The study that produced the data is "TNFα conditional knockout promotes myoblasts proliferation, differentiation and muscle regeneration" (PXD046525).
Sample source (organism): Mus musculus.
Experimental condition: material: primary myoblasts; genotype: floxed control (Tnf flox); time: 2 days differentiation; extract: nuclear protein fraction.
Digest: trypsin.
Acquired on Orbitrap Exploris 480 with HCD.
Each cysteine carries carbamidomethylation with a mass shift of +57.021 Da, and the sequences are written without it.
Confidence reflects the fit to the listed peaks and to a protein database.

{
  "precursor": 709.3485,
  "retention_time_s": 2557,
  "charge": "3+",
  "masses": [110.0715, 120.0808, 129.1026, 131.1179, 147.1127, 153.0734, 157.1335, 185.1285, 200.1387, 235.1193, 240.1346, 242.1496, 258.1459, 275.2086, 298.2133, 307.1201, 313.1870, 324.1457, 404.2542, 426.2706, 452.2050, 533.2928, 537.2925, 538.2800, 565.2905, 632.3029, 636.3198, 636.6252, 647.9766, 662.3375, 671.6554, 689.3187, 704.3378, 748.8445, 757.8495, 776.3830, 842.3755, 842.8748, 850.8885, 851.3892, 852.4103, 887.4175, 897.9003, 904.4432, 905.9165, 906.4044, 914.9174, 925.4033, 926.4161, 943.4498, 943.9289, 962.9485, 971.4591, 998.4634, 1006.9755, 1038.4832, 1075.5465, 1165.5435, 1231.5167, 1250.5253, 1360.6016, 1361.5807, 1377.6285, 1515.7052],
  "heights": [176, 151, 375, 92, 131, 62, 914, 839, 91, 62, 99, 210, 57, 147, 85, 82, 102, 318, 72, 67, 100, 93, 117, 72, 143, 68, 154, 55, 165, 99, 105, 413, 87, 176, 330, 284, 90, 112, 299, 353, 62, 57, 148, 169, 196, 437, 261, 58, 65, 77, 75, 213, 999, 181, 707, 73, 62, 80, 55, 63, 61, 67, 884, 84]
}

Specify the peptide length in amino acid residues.
The peptide is 17 residues long.

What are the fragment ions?
imm. H 110.0715 | imm. F 120.0808 | y1-H2O 129.1026 | y1 147.1127 | a2 157.1335 | b2 185.1285 | internal HP 235.1193 | internal LQ 242.1496 | y4-H2O^2 258.1459 | y2 275.2086 | b3 298.2133 | internal ALQ 313.1870 | internal WH 324.1457 | y3 404.2542 | b4 426.2706 | internal QWH 452.2050 | y4 533.2928 | internal LQWH 565.2905 | y15^3 647.9766 | y5 662.3375 | y16^3 671.6554 | y11^2 689.3187 | y12-H2O^2 748.8445 | y12^2 757.8495 | y6 776.3830 | y13-NH3^2 842.3755 | y13-NH3^2 M+1 842.8748 | y13^2 850.8885 | y13^2 M+1 851.3892 | y7-NH3 887.4175 | y7 904.4432 | y14-H2O^2 905.9165 | y14-NH3^2 906.4044 | y14^2 914.9174 | b15^2 926.4161 | y15-NH3^2 962.9485 | y15^2 971.4591 | y16-NH3^2 998.4634 | y16^2 1006.9755 | y9 1165.5435 | y11-NH3 1360.6016 | y11 1377.6285

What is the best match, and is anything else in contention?
LALQWHPDNFQNEEEKK, 99%